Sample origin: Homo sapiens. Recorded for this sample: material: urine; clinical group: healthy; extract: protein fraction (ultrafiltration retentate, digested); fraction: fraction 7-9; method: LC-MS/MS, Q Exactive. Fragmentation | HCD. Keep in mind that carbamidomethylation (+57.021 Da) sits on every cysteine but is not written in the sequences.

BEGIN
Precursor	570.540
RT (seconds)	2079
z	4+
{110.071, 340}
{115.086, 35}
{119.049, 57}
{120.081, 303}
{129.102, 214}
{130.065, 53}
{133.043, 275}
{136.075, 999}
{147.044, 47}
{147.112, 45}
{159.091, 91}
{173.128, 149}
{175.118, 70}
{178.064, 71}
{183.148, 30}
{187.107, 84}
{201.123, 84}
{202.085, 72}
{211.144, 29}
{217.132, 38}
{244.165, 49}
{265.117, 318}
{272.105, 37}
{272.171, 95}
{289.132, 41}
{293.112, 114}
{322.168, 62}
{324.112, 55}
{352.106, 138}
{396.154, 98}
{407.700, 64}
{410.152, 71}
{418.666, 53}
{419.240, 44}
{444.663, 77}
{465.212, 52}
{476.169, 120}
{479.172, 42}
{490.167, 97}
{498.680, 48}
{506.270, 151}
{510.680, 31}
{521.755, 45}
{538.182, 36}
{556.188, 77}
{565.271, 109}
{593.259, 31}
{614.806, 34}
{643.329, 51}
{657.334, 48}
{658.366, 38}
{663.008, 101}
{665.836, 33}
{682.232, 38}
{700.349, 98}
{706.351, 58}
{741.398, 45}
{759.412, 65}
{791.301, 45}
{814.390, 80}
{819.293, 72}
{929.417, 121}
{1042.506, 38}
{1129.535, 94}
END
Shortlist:
1. YESGRIPFTVSLDNGHSFPR (90%)
PTMs: none
Chemical formula: C102H151N29O31
Intensity explained: 61%
Cleavages seen: 13 of 19
From protein: Sushi domain-containing protein 2 (SUSD2, Q9UGT4)
Location: 121-140
Species: Homo sapiens
Peak identities: imm Y (136.075), imm H (110.071), a(2) (265.117), imm F (120.081), y(4) (506.270), int(TV-CO) (173.128), y(8) (929.417), b(2) (293.112), y(10)(2+) (565.271), y(18)(3+) (663.008), y(6) (700.349), y(2) (272.171), y(10) (1129.535), int(TV) (201.123), int(VS) (187.107), y(7) (814.390), y(1) (175.118), y(7)(2+) (407.700), y(5)(2+) (322.168), b(6) (706.351), y(8)(2+) (465.212), y(5) (643.329), y(9)(2+) (521.755), y(3) (419.240), y(9) (1042.506), y(11)(2+) (614.806), int(IP-CO) (183.148), int(IP) (211.144)